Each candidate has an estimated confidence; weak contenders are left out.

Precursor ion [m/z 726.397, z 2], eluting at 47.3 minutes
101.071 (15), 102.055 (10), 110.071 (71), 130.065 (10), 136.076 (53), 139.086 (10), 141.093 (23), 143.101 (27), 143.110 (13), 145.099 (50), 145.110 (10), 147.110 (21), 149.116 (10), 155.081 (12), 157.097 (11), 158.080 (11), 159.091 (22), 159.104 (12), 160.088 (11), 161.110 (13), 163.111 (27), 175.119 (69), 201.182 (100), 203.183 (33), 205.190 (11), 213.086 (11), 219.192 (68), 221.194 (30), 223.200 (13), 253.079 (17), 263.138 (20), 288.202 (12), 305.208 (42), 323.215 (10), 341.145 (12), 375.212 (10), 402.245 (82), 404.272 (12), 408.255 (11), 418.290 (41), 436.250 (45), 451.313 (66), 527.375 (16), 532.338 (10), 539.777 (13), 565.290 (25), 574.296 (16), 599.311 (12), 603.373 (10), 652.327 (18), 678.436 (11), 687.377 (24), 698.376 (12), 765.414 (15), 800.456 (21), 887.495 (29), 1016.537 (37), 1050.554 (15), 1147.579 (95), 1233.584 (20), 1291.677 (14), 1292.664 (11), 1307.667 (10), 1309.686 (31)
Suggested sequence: [iTRAQ8plex]-MESILGDNLR (very strong, 99%)
Modified residues: an iTRAQ 8-plex tag on the N-terminus
Calculated monoisotopic mass: 1450.7757 Da
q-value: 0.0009
Protein match: HEAT repeat-containing protein 1 (C7M84_010007, A0A3R7P072)
Observed mass: 1450.779 Da
Ion assignments:
175.119 → y1
288.202 → y2
402.245 → y3
574.296 → y5
687.377 → y6
800.456 → y7
887.495 → y8
1016.537 → y9
436.250 → b1
565.290 → b2
652.327 → b3
765.414 → b4
1050.554 → b7
1147.579 → b8-NH3
408.255 → a1
102.055 → imm. E

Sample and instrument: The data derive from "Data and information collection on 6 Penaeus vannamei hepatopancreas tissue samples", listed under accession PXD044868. Species: Penaeus vannamei. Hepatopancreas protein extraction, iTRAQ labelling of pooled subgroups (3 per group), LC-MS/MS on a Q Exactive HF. The sample: material: hepatopancreas; treatment: white spot syndrome virus infection; time: 12 h post infection. The proteins underwent trypsin digestion. Acquisition instrument: Q Exactive HF.